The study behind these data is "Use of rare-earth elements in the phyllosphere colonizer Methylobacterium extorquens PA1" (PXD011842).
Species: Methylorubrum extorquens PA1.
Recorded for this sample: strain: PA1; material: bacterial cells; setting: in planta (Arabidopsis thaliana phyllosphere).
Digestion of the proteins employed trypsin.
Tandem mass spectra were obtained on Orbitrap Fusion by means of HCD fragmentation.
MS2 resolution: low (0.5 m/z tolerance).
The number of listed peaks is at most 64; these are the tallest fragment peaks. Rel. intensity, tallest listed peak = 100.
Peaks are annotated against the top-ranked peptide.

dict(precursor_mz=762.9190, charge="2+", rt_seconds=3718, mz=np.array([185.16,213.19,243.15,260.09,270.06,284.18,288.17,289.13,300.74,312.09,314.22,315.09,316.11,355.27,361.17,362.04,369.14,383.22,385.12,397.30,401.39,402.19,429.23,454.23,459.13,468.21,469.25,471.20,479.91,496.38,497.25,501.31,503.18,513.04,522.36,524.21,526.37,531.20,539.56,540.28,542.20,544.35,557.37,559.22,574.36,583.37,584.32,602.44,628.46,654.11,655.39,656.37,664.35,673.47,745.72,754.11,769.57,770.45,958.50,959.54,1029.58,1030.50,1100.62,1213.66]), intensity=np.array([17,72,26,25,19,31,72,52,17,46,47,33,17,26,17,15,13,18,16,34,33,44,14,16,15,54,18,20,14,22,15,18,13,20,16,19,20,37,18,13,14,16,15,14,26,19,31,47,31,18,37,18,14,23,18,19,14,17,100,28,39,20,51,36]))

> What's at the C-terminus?
The residue is lysine (K).

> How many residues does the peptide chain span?
15 amino acid residues.

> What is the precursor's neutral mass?
Result 1523.823 Da; calc: (m/z − 1.00728) × 2.

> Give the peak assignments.
260.09 y2, 574.36 y5, 958.50 y9, 479.91 y9²⁺, 1029.58 y10, 1100.62 y11, 1213.66 y12, 213.19 b2, 496.38 b5, 664.35 b7, 557.37 y5-NH3, 185.16 a2, 284.18 a3, 754.11 p-H2O²⁺, 959.54 y9 isotope, 1030.50 y10 isotope

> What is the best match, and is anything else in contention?
VLVLAAPDGDDAQLK - very strong, 99%

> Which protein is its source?
DUF4174 domain-containing protein (KEC54_12685, A0AAX3WLJ3), residues 36 to 50 (shared; other genes: 1).